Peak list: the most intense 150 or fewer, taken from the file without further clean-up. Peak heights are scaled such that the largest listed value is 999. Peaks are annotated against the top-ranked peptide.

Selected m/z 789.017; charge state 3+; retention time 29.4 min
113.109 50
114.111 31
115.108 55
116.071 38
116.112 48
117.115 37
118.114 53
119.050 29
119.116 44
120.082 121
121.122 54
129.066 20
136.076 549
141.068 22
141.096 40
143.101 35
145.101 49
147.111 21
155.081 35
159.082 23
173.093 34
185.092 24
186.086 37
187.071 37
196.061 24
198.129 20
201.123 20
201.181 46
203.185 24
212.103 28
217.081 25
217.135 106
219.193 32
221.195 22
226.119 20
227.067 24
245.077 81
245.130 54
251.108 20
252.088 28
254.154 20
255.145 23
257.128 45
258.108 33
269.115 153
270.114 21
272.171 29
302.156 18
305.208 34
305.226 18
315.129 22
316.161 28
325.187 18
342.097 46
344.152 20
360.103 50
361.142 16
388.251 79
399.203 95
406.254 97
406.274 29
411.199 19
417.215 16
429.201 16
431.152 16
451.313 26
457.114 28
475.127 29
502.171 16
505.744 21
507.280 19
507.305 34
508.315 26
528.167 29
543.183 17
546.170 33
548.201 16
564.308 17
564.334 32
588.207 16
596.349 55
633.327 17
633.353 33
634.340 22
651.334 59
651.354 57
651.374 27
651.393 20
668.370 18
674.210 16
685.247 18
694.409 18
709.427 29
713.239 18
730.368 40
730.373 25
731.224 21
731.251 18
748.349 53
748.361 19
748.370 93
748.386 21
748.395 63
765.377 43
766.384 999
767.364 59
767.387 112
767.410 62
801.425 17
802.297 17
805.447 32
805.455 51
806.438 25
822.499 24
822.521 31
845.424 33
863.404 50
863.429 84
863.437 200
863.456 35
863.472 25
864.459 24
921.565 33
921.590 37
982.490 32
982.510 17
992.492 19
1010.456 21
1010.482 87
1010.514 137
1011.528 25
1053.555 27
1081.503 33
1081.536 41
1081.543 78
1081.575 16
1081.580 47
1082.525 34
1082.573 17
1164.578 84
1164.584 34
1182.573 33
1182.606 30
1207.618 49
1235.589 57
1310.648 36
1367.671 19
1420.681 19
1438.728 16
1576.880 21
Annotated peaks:
113.109	tag reporter
114.111	tag reporter
115.108	tag reporter
116.112	tag reporter
117.115	tag reporter
118.114	tag reporter
119.116	tag reporter
121.122	tag reporter
129.066	int AG
136.076	immonium Y
155.081	int AT-H2O
173.093	int AT
186.086	int AGG
187.071	int AD
217.081	int DE-CO
217.135	int PF-CO
227.067	int DE-H2O
245.077	int DE
245.130	int PF
258.108	int AAD
269.115	y2
315.129	int GAAD
360.103	int DED
406.254	b1
417.215	int PFAT
475.127	int DEDD
507.305	b2
564.334	b3
633.353	b4-H2O
651.354	b4
748.370	b5-H2O
766.384	b5
767.387	b5 iso1
845.424	b6-H2O
863.437	b6
982.510	a7
992.492	b7-H2O
1010.514	b7
1053.555	a8
1081.543	b8
1164.584	b9-H2O
1182.606	b9
1310.648	b11
1367.671	b12
1420.681	b13-H2O
1438.728	b13
Ranked matches:
- [+304.2054]-TTGSDPFATAGGAADEDDLYS: confident, 99%
Formula: C93[13C]7H149N24[15N]O41; Calculated mass: 2364.0548 Da; Intensity explained: 53%; Backbone bonds with an ion: 13 of 20; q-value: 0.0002; Protein's organism: Arachis hypogaea; Neutral mass: 2364.029 Da

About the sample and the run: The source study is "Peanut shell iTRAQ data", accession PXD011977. The sample material stems from Arachis hypogaea. Experimental condition: run type: fraction series; material: shell; extract: high-pH reversed-phase peptide fraction; itraq channels: mixed treatment conditions. enzyme=trypsin. Recorded on TripleTOF 5600.